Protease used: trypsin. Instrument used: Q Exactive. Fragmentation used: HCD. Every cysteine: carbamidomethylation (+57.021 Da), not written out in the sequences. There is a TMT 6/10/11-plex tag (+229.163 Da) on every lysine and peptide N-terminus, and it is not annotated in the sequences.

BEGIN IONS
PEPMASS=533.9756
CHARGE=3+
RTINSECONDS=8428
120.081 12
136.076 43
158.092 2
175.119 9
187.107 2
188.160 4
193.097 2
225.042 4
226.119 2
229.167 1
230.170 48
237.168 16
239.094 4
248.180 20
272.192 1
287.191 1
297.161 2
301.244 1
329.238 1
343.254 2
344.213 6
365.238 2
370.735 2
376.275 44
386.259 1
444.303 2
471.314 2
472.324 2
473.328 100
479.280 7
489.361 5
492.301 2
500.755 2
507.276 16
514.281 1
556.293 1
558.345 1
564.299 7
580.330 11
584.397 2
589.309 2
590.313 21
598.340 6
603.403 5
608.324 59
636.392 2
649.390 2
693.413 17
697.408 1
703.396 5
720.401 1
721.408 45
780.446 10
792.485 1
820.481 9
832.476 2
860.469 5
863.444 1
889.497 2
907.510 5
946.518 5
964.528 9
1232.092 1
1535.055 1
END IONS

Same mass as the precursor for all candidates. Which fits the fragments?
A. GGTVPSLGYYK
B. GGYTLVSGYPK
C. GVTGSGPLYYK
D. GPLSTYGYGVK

Option B: GGYTLVSGYPK. Matched b and y fragment ions: 3 for A, 14 for B, 3 for C and 2 for D.

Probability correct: 99%
Peaks accounted for: 473.328 (y2) | 608.324 (b4) | 230.170 (tag ion) | 721.408 (b5) | 376.275 (y1) | 136.076 (imm(Y)) | 590.313 (b4-H2O) | 693.413 (y4) | 237.168 (y2++) | 507.276 (b3) | 580.330 (a4) | 780.446 (y5) | 964.528 (b8) | 820.481 (b6) | 479.280 (a3) | 344.213 (b2) | 703.396 (b5-H2O) | 907.510 (b7) | 946.518 (b8-H2O) | 636.392 (y3) | 187.107 (internal VS) | 889.497 (b7-H2O) | 287.191 (b1) | 792.485 (a6)